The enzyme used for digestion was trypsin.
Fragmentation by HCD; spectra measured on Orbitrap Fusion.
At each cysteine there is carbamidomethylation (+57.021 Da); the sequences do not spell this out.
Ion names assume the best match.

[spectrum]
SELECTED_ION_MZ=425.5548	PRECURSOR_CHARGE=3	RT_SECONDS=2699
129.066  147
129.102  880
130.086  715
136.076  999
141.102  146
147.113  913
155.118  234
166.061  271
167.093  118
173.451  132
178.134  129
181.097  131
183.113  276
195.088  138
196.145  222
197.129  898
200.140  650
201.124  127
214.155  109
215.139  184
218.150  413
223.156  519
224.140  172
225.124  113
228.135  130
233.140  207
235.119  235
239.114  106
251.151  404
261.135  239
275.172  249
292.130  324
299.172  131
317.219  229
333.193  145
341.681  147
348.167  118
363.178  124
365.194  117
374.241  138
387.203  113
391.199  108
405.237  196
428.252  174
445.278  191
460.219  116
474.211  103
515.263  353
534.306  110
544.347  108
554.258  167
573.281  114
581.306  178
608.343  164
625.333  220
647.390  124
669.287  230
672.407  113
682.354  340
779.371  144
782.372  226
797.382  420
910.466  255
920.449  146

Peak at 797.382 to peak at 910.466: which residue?
Spacing 113.084 -> leucine or isoleucine (L/I), residue mass 113.084.

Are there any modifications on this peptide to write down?
None to report.

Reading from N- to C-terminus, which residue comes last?
K, lysine.

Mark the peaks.
mz,ion
147.113,y1
581.306,y4
682.354,y5
341.681,y5++
797.382,y6
910.466,y7
228.135,b2
365.194,b3
129.102,y1-H2O
130.086,y1-NH3
779.371,y6-H2O
515.263,y8-H2O++
348.167,b3-NH3
200.140,a2
136.076,imm. Y

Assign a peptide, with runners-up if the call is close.
1. NIHLDTYRDK, confident, 99%

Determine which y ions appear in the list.
y1, y4, y5, y6 and y7.

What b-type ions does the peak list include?
b2 and b3.

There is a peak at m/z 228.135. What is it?
The identity of the m/z 228.135 peak is b2: the first 2 residues (NI), charge 1+.

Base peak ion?
Ion imm. Y is the peak at m/z 136.076: the immonium ion of tyrosine.